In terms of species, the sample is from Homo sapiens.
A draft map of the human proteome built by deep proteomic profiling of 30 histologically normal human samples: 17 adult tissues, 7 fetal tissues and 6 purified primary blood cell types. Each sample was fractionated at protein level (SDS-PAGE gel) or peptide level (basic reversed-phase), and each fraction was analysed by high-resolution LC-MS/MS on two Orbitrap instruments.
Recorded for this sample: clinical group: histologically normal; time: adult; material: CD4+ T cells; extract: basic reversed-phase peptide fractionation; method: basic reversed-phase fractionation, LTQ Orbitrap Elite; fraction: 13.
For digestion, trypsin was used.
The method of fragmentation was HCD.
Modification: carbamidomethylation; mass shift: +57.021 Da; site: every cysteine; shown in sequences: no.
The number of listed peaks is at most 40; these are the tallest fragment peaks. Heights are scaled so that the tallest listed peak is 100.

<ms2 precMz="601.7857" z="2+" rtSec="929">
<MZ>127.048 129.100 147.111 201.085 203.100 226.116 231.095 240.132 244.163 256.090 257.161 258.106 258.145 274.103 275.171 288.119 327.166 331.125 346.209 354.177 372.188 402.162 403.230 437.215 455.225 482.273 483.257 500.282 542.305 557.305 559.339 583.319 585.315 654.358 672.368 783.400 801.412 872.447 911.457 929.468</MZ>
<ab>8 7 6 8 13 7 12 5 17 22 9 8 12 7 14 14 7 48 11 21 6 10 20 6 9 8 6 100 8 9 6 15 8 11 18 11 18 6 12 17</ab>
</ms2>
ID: [Carbamyl]-TEGAEATPGAQK
Chance of being right: 99%
PTMs: carbamylation on the N-terminus
Taxon: Homo sapiens
Precursor neutral mass: 1201.557 Da
Order not fixed by the main ion series: T1-E2, A6-T7
Peak assignments: y1 147.111 | b2-H2O 256.090 | y2-H2O 257.161 | y2-NH3 258.145 | b2 274.103 | y2 275.171 | int(ATPG) 327.166 | b3 331.125 | y3 346.209 | int(PGAQ) 354.177 | b4 402.162 | y4 403.230 | y5-NH3 483.257 | y5 500.282 | y6-H2O 583.319 | y7-H2O 654.358 | y7 672.368 | y8-H2O 783.400 | y8 801.412 | y9 872.447 | y10-H2O 911.457 | y10 929.468